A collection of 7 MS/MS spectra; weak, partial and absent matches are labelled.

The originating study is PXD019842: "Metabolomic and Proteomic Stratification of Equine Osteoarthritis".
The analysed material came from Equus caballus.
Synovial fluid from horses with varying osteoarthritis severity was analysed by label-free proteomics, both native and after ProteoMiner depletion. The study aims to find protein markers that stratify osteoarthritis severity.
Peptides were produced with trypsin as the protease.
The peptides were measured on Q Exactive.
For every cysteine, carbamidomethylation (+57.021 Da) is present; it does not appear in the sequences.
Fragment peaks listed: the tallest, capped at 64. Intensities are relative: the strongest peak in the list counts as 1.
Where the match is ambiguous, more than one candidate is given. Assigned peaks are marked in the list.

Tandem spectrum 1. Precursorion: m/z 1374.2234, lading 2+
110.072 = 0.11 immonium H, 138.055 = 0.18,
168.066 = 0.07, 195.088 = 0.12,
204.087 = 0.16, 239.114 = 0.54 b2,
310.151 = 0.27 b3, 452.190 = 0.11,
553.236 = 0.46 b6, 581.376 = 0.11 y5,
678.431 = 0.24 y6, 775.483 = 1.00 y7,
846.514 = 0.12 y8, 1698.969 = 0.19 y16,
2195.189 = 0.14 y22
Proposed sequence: THAAGDPSGPSAPVTIEELAAPPPPVLR
Estimated probability: 0.90
Modified residues: none | Molecular formula: C122H195N33O39 | Error: +1.2 ppm

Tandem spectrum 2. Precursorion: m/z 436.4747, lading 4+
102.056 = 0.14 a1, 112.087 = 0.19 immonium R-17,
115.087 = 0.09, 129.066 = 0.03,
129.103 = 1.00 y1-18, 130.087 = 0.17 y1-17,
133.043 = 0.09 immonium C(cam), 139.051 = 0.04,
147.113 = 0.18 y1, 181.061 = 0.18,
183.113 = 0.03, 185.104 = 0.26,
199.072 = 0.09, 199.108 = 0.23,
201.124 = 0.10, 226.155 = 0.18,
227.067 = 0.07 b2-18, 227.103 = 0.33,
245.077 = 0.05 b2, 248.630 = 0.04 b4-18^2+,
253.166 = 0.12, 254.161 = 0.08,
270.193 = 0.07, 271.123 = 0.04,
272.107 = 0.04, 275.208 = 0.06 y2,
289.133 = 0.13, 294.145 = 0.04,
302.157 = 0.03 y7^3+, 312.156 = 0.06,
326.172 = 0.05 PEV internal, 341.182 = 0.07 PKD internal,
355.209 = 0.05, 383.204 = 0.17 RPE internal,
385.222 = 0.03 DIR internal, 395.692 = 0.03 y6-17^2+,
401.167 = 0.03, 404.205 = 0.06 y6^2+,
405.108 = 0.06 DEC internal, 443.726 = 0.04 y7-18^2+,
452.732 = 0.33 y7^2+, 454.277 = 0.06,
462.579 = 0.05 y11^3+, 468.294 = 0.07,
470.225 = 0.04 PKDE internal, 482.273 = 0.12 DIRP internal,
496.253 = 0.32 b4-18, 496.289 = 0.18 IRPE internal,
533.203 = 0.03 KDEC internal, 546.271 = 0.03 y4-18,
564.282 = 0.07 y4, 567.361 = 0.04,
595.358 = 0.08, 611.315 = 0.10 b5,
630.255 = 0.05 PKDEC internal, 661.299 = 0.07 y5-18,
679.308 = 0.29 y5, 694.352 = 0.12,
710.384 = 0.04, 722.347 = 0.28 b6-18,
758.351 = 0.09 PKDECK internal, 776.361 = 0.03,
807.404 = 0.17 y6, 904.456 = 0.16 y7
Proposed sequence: EDIRPEVPKDECKK
Estimated probability: 0.99
Modified residues: only the fixed ones | Molecular formula: C73H123N21O26S | Error: +1.6 ppm

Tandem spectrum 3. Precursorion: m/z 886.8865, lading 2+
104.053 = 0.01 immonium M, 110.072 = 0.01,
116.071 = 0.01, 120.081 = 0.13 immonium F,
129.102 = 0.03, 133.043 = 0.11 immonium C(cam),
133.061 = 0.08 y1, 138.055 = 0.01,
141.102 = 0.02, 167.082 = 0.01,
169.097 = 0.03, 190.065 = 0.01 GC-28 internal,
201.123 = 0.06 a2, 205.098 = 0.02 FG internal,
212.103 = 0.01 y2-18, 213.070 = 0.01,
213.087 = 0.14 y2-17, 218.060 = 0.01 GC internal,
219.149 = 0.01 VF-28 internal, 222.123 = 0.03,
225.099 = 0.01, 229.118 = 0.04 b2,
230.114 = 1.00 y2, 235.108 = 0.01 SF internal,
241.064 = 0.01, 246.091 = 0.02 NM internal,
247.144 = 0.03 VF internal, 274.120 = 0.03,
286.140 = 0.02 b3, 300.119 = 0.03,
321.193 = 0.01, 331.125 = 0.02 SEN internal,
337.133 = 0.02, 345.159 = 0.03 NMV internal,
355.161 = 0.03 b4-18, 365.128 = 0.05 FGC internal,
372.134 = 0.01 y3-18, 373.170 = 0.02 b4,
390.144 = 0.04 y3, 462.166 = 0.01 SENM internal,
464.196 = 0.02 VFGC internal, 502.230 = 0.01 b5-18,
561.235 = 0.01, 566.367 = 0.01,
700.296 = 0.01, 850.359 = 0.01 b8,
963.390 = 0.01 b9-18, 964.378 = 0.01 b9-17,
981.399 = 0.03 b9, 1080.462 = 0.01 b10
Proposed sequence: DLGSFSENMVVFGCPN
Estimated probability: 0.99
Modified residues: only the fixed ones | Molecular formula: C76H113N19O26S2 | Error: +2.2 ppm

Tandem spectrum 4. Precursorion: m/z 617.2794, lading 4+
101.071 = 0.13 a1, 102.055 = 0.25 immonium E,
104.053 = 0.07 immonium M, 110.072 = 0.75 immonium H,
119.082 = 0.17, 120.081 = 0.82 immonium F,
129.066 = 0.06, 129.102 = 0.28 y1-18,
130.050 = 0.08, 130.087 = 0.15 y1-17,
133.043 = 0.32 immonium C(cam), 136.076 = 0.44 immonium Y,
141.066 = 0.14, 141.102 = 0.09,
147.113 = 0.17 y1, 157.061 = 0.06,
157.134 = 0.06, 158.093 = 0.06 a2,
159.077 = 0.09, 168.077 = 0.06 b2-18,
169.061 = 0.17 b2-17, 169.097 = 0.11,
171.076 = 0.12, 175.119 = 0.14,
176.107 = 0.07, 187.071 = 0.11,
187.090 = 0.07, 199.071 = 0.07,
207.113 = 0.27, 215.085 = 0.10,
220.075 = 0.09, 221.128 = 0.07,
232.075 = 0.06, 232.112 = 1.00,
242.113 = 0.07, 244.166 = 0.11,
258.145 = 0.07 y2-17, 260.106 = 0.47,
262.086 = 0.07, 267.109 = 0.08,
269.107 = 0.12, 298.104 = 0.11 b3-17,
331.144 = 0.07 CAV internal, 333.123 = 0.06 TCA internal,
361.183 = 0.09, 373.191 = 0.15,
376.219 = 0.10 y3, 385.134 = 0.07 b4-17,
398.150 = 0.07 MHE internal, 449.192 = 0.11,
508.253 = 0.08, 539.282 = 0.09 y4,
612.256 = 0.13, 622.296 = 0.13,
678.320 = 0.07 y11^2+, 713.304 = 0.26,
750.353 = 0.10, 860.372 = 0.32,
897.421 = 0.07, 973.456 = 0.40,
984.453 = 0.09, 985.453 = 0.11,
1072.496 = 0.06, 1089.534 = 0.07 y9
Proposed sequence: QGESFTCAVMHEAVENHYTQK
Estimated probability: 0.90
Modified residues: only the fixed ones | Molecular formula: C104H156N30O36S2 | Error: +5.9 ppm
Likely co-fragmented peptide: CVLFTYGGCR/2 at m/z 616.78, with 175.119 y1, 260.106 b2, 373.191 b3, 449.192 y4, 612.256 y5, 713.304 y6, 860.372 y7, 973.456 y8

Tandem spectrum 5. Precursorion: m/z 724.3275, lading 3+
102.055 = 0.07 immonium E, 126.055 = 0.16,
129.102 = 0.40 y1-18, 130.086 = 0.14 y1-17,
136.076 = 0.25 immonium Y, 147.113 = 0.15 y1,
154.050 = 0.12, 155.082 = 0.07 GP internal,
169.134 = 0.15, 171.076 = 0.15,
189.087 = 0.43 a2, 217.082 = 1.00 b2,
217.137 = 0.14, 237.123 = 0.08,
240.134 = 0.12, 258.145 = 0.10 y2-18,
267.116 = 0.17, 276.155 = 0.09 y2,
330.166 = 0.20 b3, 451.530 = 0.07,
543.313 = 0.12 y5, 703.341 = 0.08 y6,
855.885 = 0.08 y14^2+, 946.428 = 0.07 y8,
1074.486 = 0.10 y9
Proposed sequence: SEIMYTDEKQDQCGPLEK
Estimated probability: 0.99
Modified residues: only the fixed ones | Molecular formula: C90H143N23O35S2 | Error: +2.2 ppm

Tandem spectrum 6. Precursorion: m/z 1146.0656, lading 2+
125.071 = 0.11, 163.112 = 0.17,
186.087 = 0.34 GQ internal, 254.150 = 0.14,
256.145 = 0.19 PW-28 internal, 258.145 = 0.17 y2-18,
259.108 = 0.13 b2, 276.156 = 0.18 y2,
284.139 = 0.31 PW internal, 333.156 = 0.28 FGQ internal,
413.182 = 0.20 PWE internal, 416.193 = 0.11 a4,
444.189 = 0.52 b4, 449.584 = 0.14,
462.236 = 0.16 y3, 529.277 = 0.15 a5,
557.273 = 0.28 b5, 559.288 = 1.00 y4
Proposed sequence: [Gln->pyro-Glu]-QFGQILNCNADVYLIPWEK
Estimated probability: 0.90
Modified residues: cyclisation to pyroglutamate on the N-terminus | Molecular formula: C106H155N25O30S | Error: +3.2 ppm

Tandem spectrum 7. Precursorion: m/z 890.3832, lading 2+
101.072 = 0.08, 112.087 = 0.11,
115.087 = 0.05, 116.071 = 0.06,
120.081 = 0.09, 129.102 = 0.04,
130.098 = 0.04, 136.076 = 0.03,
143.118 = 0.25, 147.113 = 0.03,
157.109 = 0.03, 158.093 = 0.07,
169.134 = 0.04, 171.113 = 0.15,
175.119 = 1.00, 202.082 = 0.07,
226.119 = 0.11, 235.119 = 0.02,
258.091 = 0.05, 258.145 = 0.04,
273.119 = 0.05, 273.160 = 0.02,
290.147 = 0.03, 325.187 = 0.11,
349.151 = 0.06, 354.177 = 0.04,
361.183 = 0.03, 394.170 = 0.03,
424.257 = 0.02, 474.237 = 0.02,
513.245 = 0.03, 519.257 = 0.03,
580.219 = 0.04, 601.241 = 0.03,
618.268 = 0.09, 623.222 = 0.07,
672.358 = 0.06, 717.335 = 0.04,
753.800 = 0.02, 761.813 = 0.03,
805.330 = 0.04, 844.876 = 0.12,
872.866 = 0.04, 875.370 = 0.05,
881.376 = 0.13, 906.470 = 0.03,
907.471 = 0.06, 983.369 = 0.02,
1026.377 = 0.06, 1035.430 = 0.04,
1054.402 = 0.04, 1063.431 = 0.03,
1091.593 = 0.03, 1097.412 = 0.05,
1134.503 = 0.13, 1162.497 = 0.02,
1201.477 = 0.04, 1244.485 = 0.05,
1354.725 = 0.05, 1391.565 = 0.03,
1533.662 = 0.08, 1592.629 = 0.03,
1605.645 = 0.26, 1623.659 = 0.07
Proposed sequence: unassigned